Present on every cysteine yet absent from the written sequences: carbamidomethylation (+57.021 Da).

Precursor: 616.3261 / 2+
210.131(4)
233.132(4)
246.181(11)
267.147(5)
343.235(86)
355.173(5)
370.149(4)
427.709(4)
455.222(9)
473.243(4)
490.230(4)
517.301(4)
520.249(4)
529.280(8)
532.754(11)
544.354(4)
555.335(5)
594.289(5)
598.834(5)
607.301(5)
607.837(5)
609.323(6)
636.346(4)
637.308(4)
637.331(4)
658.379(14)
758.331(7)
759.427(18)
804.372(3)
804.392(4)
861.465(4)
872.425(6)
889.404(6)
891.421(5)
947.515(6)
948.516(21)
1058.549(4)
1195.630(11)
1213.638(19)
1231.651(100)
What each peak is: 246.181 (y2 +VK) | 343.235 (y3 +P) | 658.379 (y6 +DSI) | 759.427 (y7 +T) | 947.515 (y9 +ST) | 473.243 (b4) | 1058.549 (y10-17) | 529.280 (y10-18(2+)) | 267.147 (b2-18) | 455.222 (b4-18) | 758.331 (b7-18) | 1231.651 (prec)
First choice: [Formyl]-KQSTTDSIPVK
Estimated confidence: 0.75
Could also be: K[Formyl]QSTTDSIPVK (prob. 0.15)
The fragments leave the site open.
Precursor neutral mass: 1230.638 Da

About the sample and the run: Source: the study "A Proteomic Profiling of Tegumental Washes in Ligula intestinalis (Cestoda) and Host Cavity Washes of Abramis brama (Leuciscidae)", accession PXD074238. Conditions of this sample: extract: PBS wash with protease inhibitors. Digest: trypsin. Data were collected on timsTOF Pro.